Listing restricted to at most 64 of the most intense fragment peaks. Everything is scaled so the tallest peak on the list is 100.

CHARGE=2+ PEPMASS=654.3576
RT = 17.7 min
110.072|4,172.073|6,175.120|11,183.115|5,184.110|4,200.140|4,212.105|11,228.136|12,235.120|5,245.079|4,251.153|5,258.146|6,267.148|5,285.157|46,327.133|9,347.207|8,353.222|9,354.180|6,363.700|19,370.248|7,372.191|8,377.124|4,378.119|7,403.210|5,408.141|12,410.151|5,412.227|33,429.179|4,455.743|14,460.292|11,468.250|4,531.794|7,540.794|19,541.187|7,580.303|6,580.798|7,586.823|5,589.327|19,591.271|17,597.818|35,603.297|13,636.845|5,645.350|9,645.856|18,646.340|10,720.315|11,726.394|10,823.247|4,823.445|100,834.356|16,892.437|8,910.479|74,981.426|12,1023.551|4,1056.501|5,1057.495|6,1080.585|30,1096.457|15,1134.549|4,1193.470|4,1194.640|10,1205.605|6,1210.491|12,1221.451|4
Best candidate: INGLSPHEITAR (prob. 0.99)
Modified residues: none
Molecular formula: C56H94N18O18
Precursor mass error: +1.0 ppm
Cleavages seen: 10 of 11
Source protein: Branched-chain amino acid transport system ATP-binding protein (SAMN02745219_00109, A0A1M6AEB3)
Observed mass: 1306.701 Da
Fragment assignments:
- y7+, 823.445
- y8+, 910.479
- b3+, 285.157
- y11++, 597.818
- y7++, 412.227
- y10+, 1080.585
- y10++, 540.794
- y6++, 363.700
- y5+, 589.327
- y8++, 455.743
- b2+, 228.136
- y4+, 460.292
- y1+, 175.120
- y6+, 726.394
- y11+, 1194.640
- p-H2O++, 645.350
- y3+, 347.207
- internal NGLS, 372.191
- y10-H2O++, 531.794
- internal NG, 172.073
- internal GLS, 258.146
- internal PH, 235.120
- b3-H2O+, 267.148
- imm. H, 110.072
- a2+, 200.140
- b5-NH3+, 468.250

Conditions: Sampled organism(s): Desulfofundulus sp. TPOSR. The sample: strain: TPOSR (DSM 110707); genome: GCF_011393055.1; material: cells; treatment: lactate (20 mM) as electron donor; time: mid-exponential phase. The protease used was trypsin. Instrument: Orbitrap Exploris 480 (fragmentation by HCD).